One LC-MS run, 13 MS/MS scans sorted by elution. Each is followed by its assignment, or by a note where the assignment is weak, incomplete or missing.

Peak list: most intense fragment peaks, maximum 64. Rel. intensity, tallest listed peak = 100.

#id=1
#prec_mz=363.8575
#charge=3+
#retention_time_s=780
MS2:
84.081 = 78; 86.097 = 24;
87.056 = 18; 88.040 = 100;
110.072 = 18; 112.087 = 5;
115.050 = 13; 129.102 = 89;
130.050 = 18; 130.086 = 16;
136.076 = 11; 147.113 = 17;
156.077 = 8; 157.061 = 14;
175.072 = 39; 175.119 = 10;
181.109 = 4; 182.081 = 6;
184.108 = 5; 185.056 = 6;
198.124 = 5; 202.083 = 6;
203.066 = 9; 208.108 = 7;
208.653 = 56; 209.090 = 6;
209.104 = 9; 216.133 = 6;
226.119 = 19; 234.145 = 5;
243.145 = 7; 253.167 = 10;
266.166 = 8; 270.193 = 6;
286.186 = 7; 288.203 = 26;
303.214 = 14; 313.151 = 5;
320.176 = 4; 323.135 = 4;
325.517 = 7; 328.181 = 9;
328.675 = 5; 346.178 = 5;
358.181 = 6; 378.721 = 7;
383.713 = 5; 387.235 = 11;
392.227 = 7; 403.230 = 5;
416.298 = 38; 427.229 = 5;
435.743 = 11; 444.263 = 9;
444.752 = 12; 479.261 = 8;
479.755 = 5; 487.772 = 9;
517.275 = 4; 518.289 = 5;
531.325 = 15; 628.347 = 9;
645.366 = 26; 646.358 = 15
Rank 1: DSNKNDLRK
Conf.: 90%
Peak assignments:
84.081: immonium K-NH3
86.097: immonium L/I
87.056: immonium N
88.040: a_1
112.087: immonium R-NH3
129.102: y_1-H2O
130.086: y_1-NH3
147.113: y_1
175.072: a_2
185.056: b_2-H2O
202.083: SN internal
203.066: b_2
208.653: y_3^2
243.145: NK internal
266.166: y_4^2
270.193: LR internal
286.186: y_2-NH3
303.214: y_2
325.517: y_8^3
358.181: precursor-NH3^3
378.721: y_6-NH3^2
387.235: y_6^2
416.298: y_3
435.743: y_7-NH3^2
479.261: y_8-NH3^2
487.772: y_8^2
531.325: y_4
628.347: y_5-NH3
645.366: y_5

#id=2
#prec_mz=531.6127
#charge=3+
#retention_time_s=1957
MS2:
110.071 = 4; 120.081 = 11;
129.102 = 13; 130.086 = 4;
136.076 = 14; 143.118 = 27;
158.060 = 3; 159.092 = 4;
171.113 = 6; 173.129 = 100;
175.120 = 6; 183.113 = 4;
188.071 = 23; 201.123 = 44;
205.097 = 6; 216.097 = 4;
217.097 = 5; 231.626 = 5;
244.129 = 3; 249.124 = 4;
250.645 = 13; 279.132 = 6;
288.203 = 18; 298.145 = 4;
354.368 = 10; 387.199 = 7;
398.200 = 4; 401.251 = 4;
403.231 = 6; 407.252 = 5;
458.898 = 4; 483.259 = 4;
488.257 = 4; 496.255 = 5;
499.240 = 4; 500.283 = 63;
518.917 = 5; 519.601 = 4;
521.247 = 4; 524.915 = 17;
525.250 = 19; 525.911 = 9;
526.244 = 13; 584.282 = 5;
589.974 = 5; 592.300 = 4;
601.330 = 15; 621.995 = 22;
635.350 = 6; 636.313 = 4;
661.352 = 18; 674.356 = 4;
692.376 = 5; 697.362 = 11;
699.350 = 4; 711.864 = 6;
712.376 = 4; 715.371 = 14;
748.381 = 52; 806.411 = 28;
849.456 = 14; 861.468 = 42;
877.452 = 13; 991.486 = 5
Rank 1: GLTRYTNANTPDRL picked at isotope +1
Conf.: 99%
Peak assignments:
136.076: immonium Y
143.118: a_2
171.113: b_2
250.645: y_4^2
288.203: y_2
403.231: y_3
483.259: y_4-NH3
496.255: b_9^2
500.283: y_4
601.330: y_5
674.356: b_6-H2O
692.376: b_6
697.362: y_6-H2O
715.371: y_6
806.411: b_7
849.456: a_8
877.452: b_8
991.486: b_9

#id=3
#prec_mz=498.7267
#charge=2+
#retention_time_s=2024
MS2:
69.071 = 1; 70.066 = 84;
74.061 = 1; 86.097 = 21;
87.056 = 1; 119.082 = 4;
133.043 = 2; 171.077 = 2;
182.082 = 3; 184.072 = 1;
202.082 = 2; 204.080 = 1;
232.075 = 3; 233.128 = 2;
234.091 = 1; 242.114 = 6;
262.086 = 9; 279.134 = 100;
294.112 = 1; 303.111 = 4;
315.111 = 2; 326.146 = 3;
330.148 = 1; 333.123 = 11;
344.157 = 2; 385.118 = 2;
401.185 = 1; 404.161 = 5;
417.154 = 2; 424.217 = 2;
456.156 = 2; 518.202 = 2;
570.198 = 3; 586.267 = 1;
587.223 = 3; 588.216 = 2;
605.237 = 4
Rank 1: TC(cam)AANSIPY
Conf.: 99%
Peak assignments:
70.066: immonium P
74.061: a_1
86.097: immonium L/I
87.056: immonium N
133.043: immonium C(cam)
182.082: y_1
184.072: NS-H2O internal
202.082: NS internal
204.080: C(cam)A-CO internal
232.075: C(cam)A internal
234.091: a_2
262.086: b_2
279.134: y_2
303.111: C(cam)AA internal
315.111: b_3-H2O
333.123: b_3
344.157: AANS internal
404.161: b_4
417.154: C(cam)AAN internal
518.202: b_5
587.223: b_6-H2O
588.216: b_6-NH3
605.237: b_6

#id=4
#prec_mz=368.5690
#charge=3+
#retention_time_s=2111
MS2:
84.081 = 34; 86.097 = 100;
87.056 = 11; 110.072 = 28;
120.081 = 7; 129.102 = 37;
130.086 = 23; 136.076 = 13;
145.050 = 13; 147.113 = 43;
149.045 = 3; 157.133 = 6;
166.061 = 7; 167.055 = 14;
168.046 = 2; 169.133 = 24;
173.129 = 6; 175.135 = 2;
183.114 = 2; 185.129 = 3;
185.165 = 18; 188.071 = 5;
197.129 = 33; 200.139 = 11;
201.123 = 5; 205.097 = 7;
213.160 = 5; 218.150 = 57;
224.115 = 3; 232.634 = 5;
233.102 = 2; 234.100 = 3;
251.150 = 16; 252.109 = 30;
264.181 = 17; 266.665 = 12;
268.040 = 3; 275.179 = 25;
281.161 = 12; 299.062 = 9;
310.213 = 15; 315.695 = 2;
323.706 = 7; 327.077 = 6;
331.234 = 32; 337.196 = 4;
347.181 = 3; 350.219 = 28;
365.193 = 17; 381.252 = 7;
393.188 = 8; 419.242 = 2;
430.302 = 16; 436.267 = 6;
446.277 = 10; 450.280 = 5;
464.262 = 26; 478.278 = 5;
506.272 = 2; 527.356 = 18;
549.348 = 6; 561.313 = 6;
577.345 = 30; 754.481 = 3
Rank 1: VIHNLPVLAK
Conf.: 99%
Peak assignments:
84.081: immonium K-NH3
86.097: immonium L/I
87.056: immonium N
110.072: immonium H
129.102: y_1-H2O
130.086: y_1-NH3
147.113: y_1
157.133: LA-CO internal
169.133: PV-CO internal
185.129: LA internal
185.165: a_2
197.129: PV internal
200.139: y_2-H2O
201.123: y_2-NH3
213.160: b_2
218.150: y_2
224.115: HN-CO internal
232.634: b_4^2
251.150: IH internal
252.109: HN internal
264.181: y_5^2
310.213: LPV internal
331.234: y_3
350.219: b_3
365.193: IHN internal
381.252: PVLA internal
430.302: y_4
436.267: a_4
446.277: y_8^2
464.262: b_4
478.278: IHNL internal
527.356: y_5
549.348: a_5
577.345: b_5
754.481: y_7

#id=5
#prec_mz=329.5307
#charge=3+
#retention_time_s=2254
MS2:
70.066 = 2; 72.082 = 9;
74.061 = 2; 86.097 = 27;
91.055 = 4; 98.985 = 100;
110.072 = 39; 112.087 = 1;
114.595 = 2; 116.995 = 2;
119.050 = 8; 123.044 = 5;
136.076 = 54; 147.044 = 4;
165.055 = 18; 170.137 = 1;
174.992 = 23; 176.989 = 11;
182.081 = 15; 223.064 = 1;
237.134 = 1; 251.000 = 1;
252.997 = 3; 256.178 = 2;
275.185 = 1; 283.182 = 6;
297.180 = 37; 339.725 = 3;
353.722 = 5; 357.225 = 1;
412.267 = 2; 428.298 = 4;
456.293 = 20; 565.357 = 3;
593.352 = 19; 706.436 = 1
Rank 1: RVTVHLVY
Conf.: 99%
Peak assignments:
72.082: immonium V
74.061: immonium T
86.097: immonium L/I
110.072: immonium H
112.087: immonium R-NH3
136.076: immonium Y
182.081: y_1
237.134: VH internal
256.178: b_2
297.180: b_5^2
353.722: b_6^2
357.225: b_3
428.298: a_4
456.293: b_4
565.357: a_5
593.352: b_5
706.436: b_6

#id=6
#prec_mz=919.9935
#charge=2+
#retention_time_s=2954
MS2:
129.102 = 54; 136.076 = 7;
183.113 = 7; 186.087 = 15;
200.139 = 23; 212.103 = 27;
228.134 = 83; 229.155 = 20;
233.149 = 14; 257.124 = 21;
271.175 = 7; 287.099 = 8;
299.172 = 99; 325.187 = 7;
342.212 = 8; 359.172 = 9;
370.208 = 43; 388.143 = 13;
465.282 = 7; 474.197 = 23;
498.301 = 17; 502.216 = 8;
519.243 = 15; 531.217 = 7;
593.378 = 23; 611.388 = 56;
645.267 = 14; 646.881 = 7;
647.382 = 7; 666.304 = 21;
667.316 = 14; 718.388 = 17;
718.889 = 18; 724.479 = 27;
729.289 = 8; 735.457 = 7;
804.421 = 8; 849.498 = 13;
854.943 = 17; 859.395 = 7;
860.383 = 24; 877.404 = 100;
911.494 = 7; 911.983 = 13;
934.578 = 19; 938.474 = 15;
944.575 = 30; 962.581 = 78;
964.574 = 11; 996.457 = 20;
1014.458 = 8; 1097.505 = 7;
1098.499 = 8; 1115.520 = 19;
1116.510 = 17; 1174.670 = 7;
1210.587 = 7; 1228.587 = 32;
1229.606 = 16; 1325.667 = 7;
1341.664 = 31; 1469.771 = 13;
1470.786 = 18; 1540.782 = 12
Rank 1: INAAKIITHPNFN(deam)GNTL
Conf.: 95%
Peak assignments:
186.087: NA internal
200.139: a_2
212.103: PN internal
228.134: b_2
233.149: y_2
257.124: NAA internal
271.175: a_3
287.099: N(deam)GN internal
299.172: b_3
342.212: a_4
359.172: PNF internal
370.208: b_4
388.143: N(deam)GNT internal
465.282: IITH internal
474.197: PNFN(deam) internal
498.301: b_5
502.216: y_5-NH3
519.243: y_5
531.217: PNFN(deam)G internal
593.378: b_6-H2O
611.388: b_6
666.304: y_6
718.388: b_13^2
718.889: b_13^2 isotope
724.479: b_7
854.943: y_16-NH3^2
859.395: y_8-H2O
860.383: y_8-NH3
877.404: y_8
911.494: precursor-NH3^2
934.578: a_9
944.575: b_9-H2O
962.581: b_9
996.457: y_9-H2O
1014.458: y_9
1097.505: y_10-H2O
1098.499: y_10-NH3
1115.520: y_10
1210.587: y_11-H2O
1228.587: y_11
1341.664: y_12
1469.771: y_13
1470.786: y_13 isotope
1540.782: y_14

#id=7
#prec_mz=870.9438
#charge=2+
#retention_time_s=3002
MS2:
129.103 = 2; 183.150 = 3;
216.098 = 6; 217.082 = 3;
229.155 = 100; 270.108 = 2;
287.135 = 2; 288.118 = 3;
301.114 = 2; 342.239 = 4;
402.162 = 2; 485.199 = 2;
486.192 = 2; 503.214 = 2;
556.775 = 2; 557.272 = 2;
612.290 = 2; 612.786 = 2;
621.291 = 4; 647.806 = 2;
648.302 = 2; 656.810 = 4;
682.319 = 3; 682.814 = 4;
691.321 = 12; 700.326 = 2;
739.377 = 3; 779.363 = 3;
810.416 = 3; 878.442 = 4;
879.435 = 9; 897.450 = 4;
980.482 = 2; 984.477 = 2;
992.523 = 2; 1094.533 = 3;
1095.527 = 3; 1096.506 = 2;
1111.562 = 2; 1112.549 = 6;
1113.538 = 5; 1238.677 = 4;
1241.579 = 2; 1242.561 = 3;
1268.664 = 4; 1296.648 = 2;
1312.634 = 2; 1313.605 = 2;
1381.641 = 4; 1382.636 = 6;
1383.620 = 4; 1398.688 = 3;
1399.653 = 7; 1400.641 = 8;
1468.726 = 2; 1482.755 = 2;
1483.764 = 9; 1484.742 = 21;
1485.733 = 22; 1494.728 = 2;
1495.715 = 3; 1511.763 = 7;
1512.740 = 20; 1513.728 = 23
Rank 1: TNAN(deam)TPDRLQQ(deam)ASLPL
Conf.: 40%
Lower-ranked matches: TN(deam)ANTPDRLQQ(deam)ASLPL [30%]; TNAN(deam)TPDRLQ(deam)QASLPL [15%]; TN(deam)ANTPDRLQ(deam)QASLPL [10%]
The peaks do not settle the modification site.
Peak assignments, assuming the first:
216.098: b_2
217.082: N(deam)T internal
229.155: y_2
270.108: b_3-NH3
287.135: b_3
288.118: AN(deam)T internal
301.114: NAN(deam) internal
342.239: y_3
402.162: b_4
485.199: b_5-H2O
486.192: b_5-NH3
503.214: b_5
556.775: b_10^2
612.290: b_11-H2O^2
612.786: b_11-NH3^2
621.291: b_11^2
647.806: b_12-H2O^2
648.302: b_12-NH3^2
656.810: b_12^2
691.321: b_13-H2O^2
700.326: b_13^2
739.377: PDRLQQ(deam) internal
984.477: b_9
1094.533: b_10-H2O
1095.527: b_10-NH3
1112.549: b_10
1238.677: y_11
1241.579: b_11
1312.634: b_12
1381.641: b_13-H2O
1382.636: b_13-NH3
1399.653: b_13
1484.742: a_14
1485.733: a_14 isotope
1494.728: b_14-H2O
1495.715: b_14-NH3
1512.740: b_14

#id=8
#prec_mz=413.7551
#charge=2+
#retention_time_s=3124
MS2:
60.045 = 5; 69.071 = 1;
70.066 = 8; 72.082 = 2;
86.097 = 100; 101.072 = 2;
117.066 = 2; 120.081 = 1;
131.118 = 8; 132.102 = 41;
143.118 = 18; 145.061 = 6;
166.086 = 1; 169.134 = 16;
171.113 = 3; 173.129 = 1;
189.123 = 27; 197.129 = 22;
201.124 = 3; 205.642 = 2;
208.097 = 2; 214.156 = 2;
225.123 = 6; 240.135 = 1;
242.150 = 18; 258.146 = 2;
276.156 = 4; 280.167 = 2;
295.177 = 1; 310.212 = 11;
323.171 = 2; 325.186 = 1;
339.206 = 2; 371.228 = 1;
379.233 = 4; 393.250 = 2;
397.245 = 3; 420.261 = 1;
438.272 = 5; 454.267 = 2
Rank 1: IQPVLSGL
Conf.: 99%
Peak assignments:
60.045: immonium S
70.066: immonium P
72.082: immonium V
86.097: immonium L/I
101.072: immonium Q
117.066: SG-CO internal
132.102: y_1
145.061: SG internal
169.134: PV-CO internal
171.113: y_2-H2O
173.129: LS-CO internal
189.123: y_2
197.129: PV internal
201.124: LS internal
214.156: a_2
225.123: b_2-NH3
242.150: b_2
258.146: y_3-H2O
276.156: y_3
310.212: PVL internal
325.186: QPV internal
339.206: b_3
371.228: y_4-H2O
397.245: PVLS internal
420.261: b_4-H2O
438.272: b_4
454.267: PVLSG internal

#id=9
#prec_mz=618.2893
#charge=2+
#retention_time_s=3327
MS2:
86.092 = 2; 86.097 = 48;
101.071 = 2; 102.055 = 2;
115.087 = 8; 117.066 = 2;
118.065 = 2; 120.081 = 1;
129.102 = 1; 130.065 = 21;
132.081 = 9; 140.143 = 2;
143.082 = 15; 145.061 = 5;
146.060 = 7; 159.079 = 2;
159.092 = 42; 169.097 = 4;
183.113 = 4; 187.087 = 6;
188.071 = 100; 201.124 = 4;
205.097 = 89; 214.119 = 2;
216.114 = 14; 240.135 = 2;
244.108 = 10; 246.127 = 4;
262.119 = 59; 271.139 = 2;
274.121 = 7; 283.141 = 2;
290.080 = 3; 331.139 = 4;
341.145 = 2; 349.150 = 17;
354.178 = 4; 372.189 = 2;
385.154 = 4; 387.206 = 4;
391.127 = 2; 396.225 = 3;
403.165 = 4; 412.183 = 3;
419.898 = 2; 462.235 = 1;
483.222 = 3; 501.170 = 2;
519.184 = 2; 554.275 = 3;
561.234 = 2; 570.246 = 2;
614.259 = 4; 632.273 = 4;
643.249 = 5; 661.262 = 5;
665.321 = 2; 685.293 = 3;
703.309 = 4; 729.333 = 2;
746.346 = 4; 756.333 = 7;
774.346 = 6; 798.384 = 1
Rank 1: AAAGTEC(cam)LISGW
Conf.: 99%
Peak assignments:
86.097: immonium L/I
102.055: immonium E
115.087: a_2
117.066: SG-CO internal
143.082: b_2
145.061: SG internal
159.092: immonium W
183.113: IS-H2O internal
187.087: y_1-H2O
201.124: IS internal
205.097: y_1
214.119: b_3
244.108: y_2-H2O
246.127: C(cam)L-CO internal
262.119: y_2
271.139: b_4
274.121: C(cam)L internal
290.080: EC(cam) internal
331.139: y_3-H2O
349.150: y_3
354.178: b_5-H2O
372.189: b_5
385.154: EC(cam)L-H2O internal
387.206: C(cam)LI internal
391.127: TEC(cam) internal
403.165: EC(cam)L internal
462.235: y_4
483.222: b_6-H2O
643.249: b_7-H2O
661.262: b_7
746.346: a_8
756.333: b_8-H2O
774.346: b_8

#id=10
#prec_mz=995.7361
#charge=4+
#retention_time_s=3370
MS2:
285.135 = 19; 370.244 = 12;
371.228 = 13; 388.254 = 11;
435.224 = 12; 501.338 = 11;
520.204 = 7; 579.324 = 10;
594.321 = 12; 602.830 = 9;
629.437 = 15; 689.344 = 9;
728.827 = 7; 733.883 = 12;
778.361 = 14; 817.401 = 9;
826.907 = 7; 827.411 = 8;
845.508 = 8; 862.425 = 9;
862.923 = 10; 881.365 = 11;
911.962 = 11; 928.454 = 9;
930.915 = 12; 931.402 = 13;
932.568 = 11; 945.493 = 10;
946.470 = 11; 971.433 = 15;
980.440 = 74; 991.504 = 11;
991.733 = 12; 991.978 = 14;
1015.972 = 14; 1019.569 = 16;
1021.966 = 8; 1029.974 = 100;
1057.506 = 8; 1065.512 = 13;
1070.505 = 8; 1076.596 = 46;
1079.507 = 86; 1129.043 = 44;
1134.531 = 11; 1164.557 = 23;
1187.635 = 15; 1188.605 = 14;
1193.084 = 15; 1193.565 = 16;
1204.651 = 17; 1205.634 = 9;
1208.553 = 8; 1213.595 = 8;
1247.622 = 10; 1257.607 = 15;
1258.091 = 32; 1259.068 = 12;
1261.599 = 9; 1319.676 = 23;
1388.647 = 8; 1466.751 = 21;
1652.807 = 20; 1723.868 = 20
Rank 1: INENW(kyn)VVTAAHC(cam)GVTTSDVVVAGEFDQGSSSEKIQKL
Conf.: 30%
Lower-ranked matches: something else [70%]
Peak assignments:
370.244: y_3-H2O
371.228: y_3-NH3
388.254: y_3
501.338: y_4
520.204: EFDQ internal
594.321: y_11-NH3^2
602.830: y_11^2
629.437: y_5
728.827: b_13^2
733.883: y_13^2
778.361: b_14^2
826.907: y_15^2
827.411: y_15^2 isotope
845.508: y_7
862.425: y_16^2
862.923: y_16^2 isotope
911.962: y_17^2
971.433: b_18-H2O^2
980.440: b_18^2
1019.569: y_9
1029.974: b_19^2
1070.505: b_20-H2O^2
1076.596: y_10
1079.507: b_20^2
1129.043: b_21^2
1164.557: b_22^2
1187.635: y_11-NH3
1193.084: b_23^2
1204.651: y_11
1257.607: b_24^2
1319.676: y_12
1388.647: b_26^2
1466.751: y_13
1652.807: y_15
1723.868: y_16

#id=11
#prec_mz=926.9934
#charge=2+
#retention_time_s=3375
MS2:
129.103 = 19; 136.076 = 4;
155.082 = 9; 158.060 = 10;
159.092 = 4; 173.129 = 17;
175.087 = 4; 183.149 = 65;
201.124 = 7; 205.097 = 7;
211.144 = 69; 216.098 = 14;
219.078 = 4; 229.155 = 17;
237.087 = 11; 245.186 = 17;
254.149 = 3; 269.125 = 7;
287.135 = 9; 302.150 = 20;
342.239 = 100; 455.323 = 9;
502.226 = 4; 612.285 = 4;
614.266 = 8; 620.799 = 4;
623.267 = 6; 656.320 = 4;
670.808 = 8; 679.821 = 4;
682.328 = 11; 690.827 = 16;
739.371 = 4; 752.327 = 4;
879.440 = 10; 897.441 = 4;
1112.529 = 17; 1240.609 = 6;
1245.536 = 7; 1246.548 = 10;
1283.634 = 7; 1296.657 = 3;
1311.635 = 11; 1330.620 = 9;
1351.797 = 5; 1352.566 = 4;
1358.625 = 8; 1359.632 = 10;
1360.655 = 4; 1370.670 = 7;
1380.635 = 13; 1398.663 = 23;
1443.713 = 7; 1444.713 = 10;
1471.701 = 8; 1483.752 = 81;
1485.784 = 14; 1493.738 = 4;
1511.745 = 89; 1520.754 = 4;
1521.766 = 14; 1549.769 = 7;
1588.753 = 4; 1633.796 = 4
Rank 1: TNANTPDRLQ(deam)QASLPLL
Conf.: 80%
Lower-ranked matches: TNAN(deam)TPDRLQQASLPLL [10%]
The peaks do not settle the modification site.
Peak assignments, assuming the first:
216.098: b_2
245.186: y_2
269.125: b_3-H2O
287.135: b_3
342.239: y_3
455.323: y_4
502.226: b_5
612.285: b_11-NH3^2
620.799: b_11^2
656.320: b_12^2
690.827: b_13-H2O^2
739.371: PDRLQ(deam)Q internal
1112.529: b_10
1283.634: a_12
1311.635: b_12
1370.670: a_13
1398.663: b_13
1483.752: a_14
1493.738: b_14-H2O
1511.745: b_14

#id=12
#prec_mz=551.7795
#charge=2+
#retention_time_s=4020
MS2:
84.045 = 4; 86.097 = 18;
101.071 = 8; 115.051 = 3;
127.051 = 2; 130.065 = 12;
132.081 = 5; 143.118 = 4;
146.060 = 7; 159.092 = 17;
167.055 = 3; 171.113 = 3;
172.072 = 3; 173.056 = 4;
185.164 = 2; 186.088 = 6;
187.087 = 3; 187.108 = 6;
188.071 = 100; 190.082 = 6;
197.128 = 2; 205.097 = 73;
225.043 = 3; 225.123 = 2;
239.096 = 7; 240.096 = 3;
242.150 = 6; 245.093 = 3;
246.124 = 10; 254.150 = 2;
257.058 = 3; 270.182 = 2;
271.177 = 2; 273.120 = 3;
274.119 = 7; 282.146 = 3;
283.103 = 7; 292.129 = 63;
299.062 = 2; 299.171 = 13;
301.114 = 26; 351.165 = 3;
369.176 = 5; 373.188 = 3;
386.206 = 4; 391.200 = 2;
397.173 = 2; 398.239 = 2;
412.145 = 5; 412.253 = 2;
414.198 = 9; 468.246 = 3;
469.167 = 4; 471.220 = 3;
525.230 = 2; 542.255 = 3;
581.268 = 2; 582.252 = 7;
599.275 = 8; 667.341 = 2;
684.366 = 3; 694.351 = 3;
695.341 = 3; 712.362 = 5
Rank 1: NGELQGIVSW
Conf.: 50%
Lower-ranked matches: NGEIQGIVSW [50%]
These differ only by I and L, which have the same mass.
Peak assignments, assuming the first:
84.045: immonium E-H2O
86.097: immonium L/I
101.071: immonium Q
143.118: GI-CO internal
159.092: immonium W
171.113: GI internal
172.072: b_2
186.088: QG internal
187.087: y_1-H2O
187.108: VS internal
205.097: y_1
242.150: LQ internal
270.182: GIV internal
273.120: a_3
274.119: y_2-H2O
283.103: b_3-H2O
292.129: y_2
299.171: LQG internal
301.114: b_3
373.188: y_3-H2O
386.206: a_4
391.200: y_3
397.173: b_4-NH3
398.239: QGIV internal
412.253: LQGI internal
414.198: b_4
525.230: b_5-NH3
542.255: b_5
581.268: b_6-H2O
582.252: b_6-NH3
599.275: b_6
684.366: a_7
694.351: b_7-H2O
695.341: b_7-NH3
712.362: b_7

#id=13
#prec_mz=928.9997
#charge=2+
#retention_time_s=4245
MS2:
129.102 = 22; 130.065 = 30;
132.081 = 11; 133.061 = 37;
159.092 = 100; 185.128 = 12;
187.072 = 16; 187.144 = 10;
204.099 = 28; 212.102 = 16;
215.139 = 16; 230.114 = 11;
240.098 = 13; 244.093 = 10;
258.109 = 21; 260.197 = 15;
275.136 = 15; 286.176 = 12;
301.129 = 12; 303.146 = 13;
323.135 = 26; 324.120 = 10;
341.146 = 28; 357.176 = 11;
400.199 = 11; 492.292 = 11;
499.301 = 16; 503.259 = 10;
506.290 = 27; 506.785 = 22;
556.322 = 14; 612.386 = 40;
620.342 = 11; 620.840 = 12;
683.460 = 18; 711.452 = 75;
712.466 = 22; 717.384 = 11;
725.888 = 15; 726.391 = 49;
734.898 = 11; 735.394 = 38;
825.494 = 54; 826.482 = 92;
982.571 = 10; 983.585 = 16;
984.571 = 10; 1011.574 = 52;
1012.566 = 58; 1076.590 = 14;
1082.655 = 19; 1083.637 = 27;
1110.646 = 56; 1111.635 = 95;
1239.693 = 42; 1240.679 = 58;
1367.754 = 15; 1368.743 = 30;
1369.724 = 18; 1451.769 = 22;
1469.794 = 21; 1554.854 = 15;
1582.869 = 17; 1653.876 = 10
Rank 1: ARVTALVN(deam)WVQ(deam)QTLAAN
Conf.: 75%
Lower-ranked matches: ARVTALVN(deam)WVQQ(deam)TLAAN [15%]
The peaks do not settle the modification site.
Peak assignments, assuming the first:
133.061: y_1
159.092: immonium W
185.128: AL internal
187.072: y_2-NH3
187.144: TL-CO internal
204.099: y_2
212.102: QT-H2O internal
215.139: TL internal
230.114: QT internal
258.109: y_3-NH3
275.136: y_3
286.176: TAL internal
357.176: VQ(deam)Q internal
499.301: b_5
506.785: b_9^2
556.322: b_10^2
612.386: b_6
620.840: b_11^2
683.460: a_7
711.452: b_7
726.391: b_13-H2O^2
735.394: b_13^2
826.482: b_8
984.571: a_9
1012.566: b_9
1083.637: a_10
1111.635: b_10
1240.679: b_11
1368.743: b_12
1451.769: b_13-H2O
1469.794: b_13
1582.869: b_14

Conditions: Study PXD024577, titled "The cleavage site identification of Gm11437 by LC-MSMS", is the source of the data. The sample was obtained from Mus musculus. Sample conditions: strain: Sf9 cells; material: purified protein from culture medium (gel band); genotype: expression of mouse Gm11437-FLAG-His; extract: in-gel digestion. The protein sample was treated with chymotrypsin for digestion. Spectra from Q Exactive.